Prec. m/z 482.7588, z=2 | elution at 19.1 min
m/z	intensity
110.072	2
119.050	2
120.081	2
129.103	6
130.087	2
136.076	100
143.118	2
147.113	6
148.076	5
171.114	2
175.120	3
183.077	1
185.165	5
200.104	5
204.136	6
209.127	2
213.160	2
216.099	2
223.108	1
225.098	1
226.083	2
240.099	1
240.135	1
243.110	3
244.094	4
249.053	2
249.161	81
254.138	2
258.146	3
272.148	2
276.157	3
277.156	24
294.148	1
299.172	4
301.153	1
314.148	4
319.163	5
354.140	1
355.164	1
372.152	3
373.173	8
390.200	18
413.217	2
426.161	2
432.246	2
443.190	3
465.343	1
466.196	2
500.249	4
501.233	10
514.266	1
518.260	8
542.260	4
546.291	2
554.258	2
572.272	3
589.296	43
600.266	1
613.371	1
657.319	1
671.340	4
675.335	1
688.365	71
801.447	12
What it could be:
1. YLVAQNEK - near certain
Formula: C43H69N11O14
Monoisotopic mass: 963.5025 Da
Share of listed intensity explained: 87%
Cleavages seen: 7 of 7
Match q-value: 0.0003
From protein: N-alpha-acetyltransferase 40 (Naa40, Q9VAI4)
Protein positions: 95-102
Taxon: Drosophila melanogaster
Measured neutral mass: 963.503 Da
Order taken from the database: none
Peak identities: [(136.076, "Imm-Y"), (249.161, "a2"), (688.365, "y6"), (589.296, "y5"), (277.156, "b2"), (390.200, "y3"), (801.447, "y7"), (501.233, "y4-NH3"), (518.260, "y4"), (373.173, "y3-NH3"), (129.103, "y1-H2O"), (147.113, "y1"), (200.104, "internal AQ"), (185.165, "internal LV-CO"), (500.249, "y4-H2O"), (299.172, "internal VAQ"), (314.148, "internal AQN"), (244.094, "internal NE"), (276.157, "y2"), (243.110, "internal QN"), (443.190, "internal AQNE"), (258.146, "y2-H2O"), (372.152, "internal QNE"), (572.272, "y5-NH3"), (413.217, "internal VAQN"), (213.160, "internal LV"), (171.114, "internal VA"), (130.087, "y1-NH3"), (226.083, "internal NE-H2O"), (143.118, "internal VA-CO"), (216.099, "internal NE-CO"), (354.140, "internal QNE-H2O")]

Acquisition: Source organism: Drosophila melanogaster. Sample conditions: strain: Schneider 2 (S2) cells; material: cultured cells; medium: Sf-900II serum-free medium. The enzyme used for digestion was trypsin.